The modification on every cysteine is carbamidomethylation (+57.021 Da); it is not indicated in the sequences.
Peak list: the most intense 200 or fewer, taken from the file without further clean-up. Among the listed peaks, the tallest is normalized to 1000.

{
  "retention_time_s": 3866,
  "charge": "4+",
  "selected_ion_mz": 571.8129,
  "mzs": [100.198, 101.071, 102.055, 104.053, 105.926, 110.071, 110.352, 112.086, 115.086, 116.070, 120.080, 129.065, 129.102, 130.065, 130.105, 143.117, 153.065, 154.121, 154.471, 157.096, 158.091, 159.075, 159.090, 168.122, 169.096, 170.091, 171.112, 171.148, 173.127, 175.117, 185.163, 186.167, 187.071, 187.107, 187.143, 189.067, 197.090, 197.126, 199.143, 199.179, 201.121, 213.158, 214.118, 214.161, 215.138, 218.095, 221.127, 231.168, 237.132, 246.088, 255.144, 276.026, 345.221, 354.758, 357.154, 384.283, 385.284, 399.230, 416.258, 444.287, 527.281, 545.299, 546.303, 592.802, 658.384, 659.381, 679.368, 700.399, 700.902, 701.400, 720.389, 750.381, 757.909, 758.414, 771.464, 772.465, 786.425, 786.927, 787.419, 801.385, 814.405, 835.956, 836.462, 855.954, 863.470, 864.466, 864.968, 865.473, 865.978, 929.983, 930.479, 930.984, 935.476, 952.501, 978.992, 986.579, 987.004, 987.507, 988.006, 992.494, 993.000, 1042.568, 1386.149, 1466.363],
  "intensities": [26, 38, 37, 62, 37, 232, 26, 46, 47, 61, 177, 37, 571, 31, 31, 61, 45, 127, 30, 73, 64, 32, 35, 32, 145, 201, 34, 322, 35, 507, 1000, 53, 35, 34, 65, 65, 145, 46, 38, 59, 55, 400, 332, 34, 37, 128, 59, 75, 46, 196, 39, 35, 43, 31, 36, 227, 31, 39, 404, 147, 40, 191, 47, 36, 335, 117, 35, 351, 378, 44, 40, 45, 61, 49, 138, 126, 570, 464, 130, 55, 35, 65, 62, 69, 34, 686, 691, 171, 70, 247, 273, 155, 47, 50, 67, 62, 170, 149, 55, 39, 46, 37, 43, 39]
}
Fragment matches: 185.163 a2, 864.968 y17 2+ iso1, 864.466 y17 2+, 129.102 internal-GV-CO, 786.425 y15 2+, 175.117 y1, 786.927 y15 2+ iso1, 416.258 y4, 213.158 b2, 700.902 y13 2+ iso1, 700.399 y13 2+, 658.384 y6, 214.118 internal-VN, 171.148 internal-VV-CO, 930.479 y18 2+ iso1, 929.983 y18 2+, 246.088 internal-NM, 545.299 y5, 865.473 y17 2+ iso2, 987.004 y19 2+, 930.984 y18 2+ iso2, 987.507 y19 2+ iso1, 771.464 y7, 218.095 internal-NM-CO, 772.465 y7 iso1, 157.096 internal-GV, 865.978 y17 2+ iso3, 855.954 y17-NH3 2+, 835.956 y16 2+, 189.067 internal-MG, 158.091 y1-NH3, 986.579 y9, 104.053 M immonium, 836.462 y16 2+ iso1, 757.909 y14 2+, 988.006 y19 2+ iso2, 186.167 a2 iso1, 758.414 y14 2+ iso1, 546.303 y5 iso1, 112.086 R-NH3 immonium, 701.400 y13 2+ iso2, 399.230 y4-NH3, 101.071 internal-GA-CO, 199.143 internal-VV, 129.065 internal-GA, 102.055 E immonium, 187.071 internal-DA, 214.161 b2 iso1, 159.075 internal-DA-CO, 130.105 internal-GV-CO iso1
Proposed peptides: {"IVVNMGVGDAARDSKLIEGAIR": "very high"}
Modified residues: none
Molecular formula: C97H170N30O31S
Calculated monoisotopic mass: 2283.2369 Da
Error: -6.3 ppm
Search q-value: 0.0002
Taxon: Streptomyces coelicolor

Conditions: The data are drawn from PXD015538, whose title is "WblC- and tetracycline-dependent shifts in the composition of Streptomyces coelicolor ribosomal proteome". This one is from Streptomyces coelicolor A3(2). The peptides result from digestion with trypsin. MS2 spectra: HCD, acquired on Q Exactive.